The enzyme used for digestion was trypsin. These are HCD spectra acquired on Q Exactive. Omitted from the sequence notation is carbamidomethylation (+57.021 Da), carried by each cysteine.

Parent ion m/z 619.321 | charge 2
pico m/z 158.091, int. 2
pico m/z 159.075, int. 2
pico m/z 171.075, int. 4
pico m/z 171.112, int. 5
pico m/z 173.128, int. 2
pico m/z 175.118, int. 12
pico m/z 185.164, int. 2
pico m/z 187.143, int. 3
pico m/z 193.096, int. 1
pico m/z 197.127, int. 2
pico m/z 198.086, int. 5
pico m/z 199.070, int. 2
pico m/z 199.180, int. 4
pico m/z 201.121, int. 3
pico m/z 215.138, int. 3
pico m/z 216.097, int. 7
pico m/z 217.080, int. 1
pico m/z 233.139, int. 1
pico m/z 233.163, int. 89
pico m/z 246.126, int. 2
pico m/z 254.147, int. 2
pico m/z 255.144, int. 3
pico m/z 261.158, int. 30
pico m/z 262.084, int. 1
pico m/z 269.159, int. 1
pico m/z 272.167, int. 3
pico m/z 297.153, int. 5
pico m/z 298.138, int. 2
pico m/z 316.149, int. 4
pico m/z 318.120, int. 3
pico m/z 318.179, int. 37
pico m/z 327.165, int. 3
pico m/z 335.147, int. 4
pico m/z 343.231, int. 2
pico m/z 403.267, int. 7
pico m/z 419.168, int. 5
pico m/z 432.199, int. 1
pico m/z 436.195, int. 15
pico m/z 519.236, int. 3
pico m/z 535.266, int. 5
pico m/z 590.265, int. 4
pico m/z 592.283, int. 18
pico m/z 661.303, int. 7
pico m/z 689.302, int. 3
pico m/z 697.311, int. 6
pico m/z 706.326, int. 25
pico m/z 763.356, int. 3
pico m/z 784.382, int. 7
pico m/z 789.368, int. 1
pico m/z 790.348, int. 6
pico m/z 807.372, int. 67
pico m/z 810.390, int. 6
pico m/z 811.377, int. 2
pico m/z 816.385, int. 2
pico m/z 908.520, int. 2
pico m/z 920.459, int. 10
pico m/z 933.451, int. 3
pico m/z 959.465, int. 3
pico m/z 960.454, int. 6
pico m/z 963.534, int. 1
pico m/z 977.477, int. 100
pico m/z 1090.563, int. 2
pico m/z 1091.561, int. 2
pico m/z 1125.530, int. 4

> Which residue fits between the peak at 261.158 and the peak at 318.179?
gap=57.021; residue=glycine (G); residue mass=57.021

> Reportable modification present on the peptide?
Modifications to report: none.

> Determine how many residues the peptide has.
Peptide length = 11 residues.

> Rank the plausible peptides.
* FIGITNGVTCR: 0.99

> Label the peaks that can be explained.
{"158.091": "y1-NH3", "171.112": "internal IG", "173.128": "internal VT-CO", "175.118": "y1", "187.143": "internal IT-CO", "197.127": "internal IT-H2O", "198.086": "internal TN-H2O", "201.121": "internal VT", "215.138": "internal IT", "216.097": "internal TN", "233.163": "a2", "261.158": "b2", "262.084": "internal TC", "318.120": "y2-NH3", "318.179": "b3", "335.147": "y2", "419.168": "y3-NH3", "436.195": "y3", "535.266": "y4", "592.283": "y5", "689.302": "y6-NH3", "706.326": "y6", "789.368": "y7-H2O", "790.348": "y7-NH3", "807.372": "y7", "920.459": "y8", "959.465": "y9-H2O", "960.454": "y9-NH3", "977.477": "y9", "1090.563": "y10", "1091.561": "y10 M+1"}